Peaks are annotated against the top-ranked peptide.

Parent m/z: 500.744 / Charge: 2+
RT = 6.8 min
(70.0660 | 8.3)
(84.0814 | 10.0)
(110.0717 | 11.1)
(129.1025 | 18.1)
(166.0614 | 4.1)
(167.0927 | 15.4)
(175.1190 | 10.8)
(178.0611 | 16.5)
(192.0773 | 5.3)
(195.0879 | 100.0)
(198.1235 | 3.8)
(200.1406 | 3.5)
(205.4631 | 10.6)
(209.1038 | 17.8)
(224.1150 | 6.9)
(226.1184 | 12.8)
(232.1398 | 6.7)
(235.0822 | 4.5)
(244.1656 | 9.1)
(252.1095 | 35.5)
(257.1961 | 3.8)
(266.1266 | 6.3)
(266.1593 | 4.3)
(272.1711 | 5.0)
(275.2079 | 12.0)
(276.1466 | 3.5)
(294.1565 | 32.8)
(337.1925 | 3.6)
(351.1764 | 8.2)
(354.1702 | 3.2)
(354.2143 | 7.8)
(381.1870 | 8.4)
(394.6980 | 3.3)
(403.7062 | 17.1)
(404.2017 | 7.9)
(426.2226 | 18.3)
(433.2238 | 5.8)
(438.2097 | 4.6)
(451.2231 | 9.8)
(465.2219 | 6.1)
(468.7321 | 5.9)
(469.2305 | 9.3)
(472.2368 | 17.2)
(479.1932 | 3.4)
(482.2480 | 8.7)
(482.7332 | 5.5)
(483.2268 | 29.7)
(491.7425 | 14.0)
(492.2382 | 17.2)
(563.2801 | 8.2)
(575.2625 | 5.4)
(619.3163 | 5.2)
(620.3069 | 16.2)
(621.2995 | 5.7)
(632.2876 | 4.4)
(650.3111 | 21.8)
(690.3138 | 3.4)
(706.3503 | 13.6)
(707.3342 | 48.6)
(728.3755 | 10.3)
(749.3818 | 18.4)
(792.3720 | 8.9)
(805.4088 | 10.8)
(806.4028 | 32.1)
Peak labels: none
What it could be: unknown

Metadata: Organism(s): Homo sapiens. Cleaved with trypsin. The instrument was Q Exactive HF, and the fragmentation method was HCD.